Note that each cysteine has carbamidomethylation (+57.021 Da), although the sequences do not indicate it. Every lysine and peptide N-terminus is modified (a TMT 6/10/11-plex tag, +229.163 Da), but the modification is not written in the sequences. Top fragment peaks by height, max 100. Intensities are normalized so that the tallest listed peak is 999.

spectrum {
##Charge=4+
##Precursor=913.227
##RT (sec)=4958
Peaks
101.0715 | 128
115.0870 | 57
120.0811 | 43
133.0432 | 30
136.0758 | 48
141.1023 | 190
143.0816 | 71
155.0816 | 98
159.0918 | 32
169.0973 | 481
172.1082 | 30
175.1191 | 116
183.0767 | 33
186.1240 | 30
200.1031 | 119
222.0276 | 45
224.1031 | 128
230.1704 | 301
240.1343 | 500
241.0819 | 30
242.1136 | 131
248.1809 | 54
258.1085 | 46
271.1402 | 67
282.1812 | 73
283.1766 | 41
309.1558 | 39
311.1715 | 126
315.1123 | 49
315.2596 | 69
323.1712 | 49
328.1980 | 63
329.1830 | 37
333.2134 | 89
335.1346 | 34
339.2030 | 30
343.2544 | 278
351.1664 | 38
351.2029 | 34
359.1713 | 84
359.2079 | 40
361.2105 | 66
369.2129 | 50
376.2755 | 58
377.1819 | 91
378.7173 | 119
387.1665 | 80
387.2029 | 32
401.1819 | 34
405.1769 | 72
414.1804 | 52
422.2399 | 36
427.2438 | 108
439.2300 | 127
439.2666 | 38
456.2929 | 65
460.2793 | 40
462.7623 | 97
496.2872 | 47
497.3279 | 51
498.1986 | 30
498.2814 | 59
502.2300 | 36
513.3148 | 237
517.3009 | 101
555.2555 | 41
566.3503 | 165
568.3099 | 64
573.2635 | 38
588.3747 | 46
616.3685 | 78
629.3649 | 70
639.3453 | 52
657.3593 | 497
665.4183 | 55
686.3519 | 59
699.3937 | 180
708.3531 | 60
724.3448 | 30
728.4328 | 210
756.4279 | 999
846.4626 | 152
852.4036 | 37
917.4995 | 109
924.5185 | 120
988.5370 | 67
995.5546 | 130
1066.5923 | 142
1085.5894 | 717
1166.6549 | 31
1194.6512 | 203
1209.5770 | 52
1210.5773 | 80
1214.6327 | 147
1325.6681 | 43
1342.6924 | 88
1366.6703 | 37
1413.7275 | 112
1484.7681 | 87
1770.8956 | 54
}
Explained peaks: 175.1191 y1 | 456.2929 y4 | 513.3148 y5 | 699.3937 y6 | 846.4626 y7 | 917.4995 y8 | 988.5370 y9 | 1085.5894 y10 | 1214.6327 y11 | 1342.6924 y12 | 1413.7275 y13 | 1484.7681 y14 | 1770.8956 y17 | 343.2544 b1 | 497.3279 b3 | 657.3593 b4 | 756.4279 b5 | 924.5185 b7 | 995.5546 b8 | 1066.5923 b9 | 1194.6512 b10 | 439.2666 y4-NH3 | 496.2872 y5-NH3 | 1325.6681 y12-NH3 | 639.3453 b4-H2O | 315.2596 a1 | 629.3649 a4 | 728.4328 a5 | 1166.6549 a10 | 115.0870 internal AA-CO | 141.1023 internal PA-CO | 143.0816 internal AA | 155.0816 internal PG | 169.0973 internal PA | 172.1082 internal AQ-CO | 200.1031 internal AQ | 224.1031 internal PGS-H2O | 240.1343 internal PAA | 242.1136 internal PGS | 258.1085 internal QE | 271.1402 internal AAQ | 282.1812 internal PAL | 311.1715 internal PAAA | 315.1123 internal PGC | 339.2030 internal VPAA | 369.2129 internal PALS | 387.2029 internal PAAF | 405.1769 internal PGSY | 414.1804 internal PGCV | 439.2300 internal PAAAQ | 502.2300 internal PGSYP | 568.3099 internal PALSAQ | 573.2635 internal PGSYPA | 101.0715 immonium Q | 120.0811 immonium F | 133.0432 immonium C(cam) | 136.0758 immonium Y | 159.0918 immonium W | 230.1704 intact tag
Best candidate: LPGCVPAAAQPGSYPALSAQAAQEPAAFWGPLAR - confident, 99%
Calculated monoisotopic mass: 3648.8714 Da; Explained intensity: 78%; Backbone bonds with an ion: 21 of 33; Protein match: Acetyl-coenzyme A synthetase 2-like, mitochondrial (Acss1, Q99NB1); Location: 38-71; Protein's organism: Mus musculus

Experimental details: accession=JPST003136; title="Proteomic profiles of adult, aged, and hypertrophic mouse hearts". Derived from Mus musculus. Left ventricles homogenized and sonicated, trypsin digested, TMT 10-plex labelled, high-pH reversed-phase fractionated; nanoLC on Easy-nLC, 120 min gradient, Q-Exactive HF DDA top 15. Enzyme used for proteolysis: trypsin. Note that fragmentation was by HCD.